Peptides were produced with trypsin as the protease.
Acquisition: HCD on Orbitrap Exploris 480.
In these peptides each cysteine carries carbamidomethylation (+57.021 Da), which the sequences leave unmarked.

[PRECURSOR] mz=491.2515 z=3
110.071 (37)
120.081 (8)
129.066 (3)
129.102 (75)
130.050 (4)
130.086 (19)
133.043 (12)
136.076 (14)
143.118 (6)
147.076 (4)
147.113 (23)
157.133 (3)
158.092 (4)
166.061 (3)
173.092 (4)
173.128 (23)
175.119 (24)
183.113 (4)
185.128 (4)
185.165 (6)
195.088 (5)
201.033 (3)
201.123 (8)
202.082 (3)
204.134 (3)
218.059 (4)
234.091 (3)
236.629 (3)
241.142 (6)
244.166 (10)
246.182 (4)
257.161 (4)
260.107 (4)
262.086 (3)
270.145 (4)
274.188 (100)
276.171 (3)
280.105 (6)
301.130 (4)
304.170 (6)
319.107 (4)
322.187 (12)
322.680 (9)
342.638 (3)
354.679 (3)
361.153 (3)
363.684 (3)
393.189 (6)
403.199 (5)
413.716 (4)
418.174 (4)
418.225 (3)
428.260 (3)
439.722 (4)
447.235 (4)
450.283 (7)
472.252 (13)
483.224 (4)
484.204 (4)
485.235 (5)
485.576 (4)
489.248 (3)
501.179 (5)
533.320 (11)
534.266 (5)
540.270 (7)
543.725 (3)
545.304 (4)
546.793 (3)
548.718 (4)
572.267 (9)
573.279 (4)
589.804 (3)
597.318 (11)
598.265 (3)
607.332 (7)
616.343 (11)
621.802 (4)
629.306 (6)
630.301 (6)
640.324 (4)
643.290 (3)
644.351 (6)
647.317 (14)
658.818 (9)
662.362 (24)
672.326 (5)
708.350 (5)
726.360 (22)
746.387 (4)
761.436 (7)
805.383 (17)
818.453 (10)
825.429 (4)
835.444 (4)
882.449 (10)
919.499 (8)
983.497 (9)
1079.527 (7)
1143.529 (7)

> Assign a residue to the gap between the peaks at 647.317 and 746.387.
With a residue mass of 99.068, valine (V) matches the gap of 99.070.

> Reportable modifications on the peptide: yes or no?
Reportable modification: yes; oxidation on M9.

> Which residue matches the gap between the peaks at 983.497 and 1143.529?
The gap is 160.032, which matches cysteine (C) with carbamidomethylation, residue mass 160.031.

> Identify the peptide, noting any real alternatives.
KTVCTGVEM[+15.9949]FRK
Estimated probability: 99%

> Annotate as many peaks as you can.
120.081 is imm(F) | 129.102 is y(1)-H2O+ | 130.086 is y(1)-NH3+ | 133.043 is imm(C(cam)) | 147.113 is y(1)+ | 319.107 is int(CTG) | 354.679 is y(5)-H2O++ | 361.153 is int(TVC) | 363.684 is y(5)++ | 418.174 is int(VCTG) | 450.283 is y(3)+ | 485.576 is p-NH3+++ | 489.248 is b(4)+ | 533.320 is y(4)-CH4SO+ | 540.270 is y(9)-CH4SO++ | 572.267 is y(9)++ | 589.804 is y(10)-CH4SO++ | 597.318 is y(4)+ | 621.802 is y(10)++ | 629.306 is b(6)-H2O+ | 640.324 is y(11)-CH4SO++ | 647.317 is b(6)+ | 662.362 is y(5)-CH4SO+ | 672.326 is y(11)++ | 708.350 is y(5)-H2O+ | 726.360 is y(5)+ | 746.387 is b(7)+ | 818.453 is y(7)-CH4SO+ | 825.429 is y(6)+ | 882.449 is y(7)+ | 919.499 is y(8)-CH4SO+ | 983.497 is y(8)+ | 1079.527 is y(9)-CH4SO+ | 1143.529 is y(9)+

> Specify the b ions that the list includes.
b4, b6 and b7.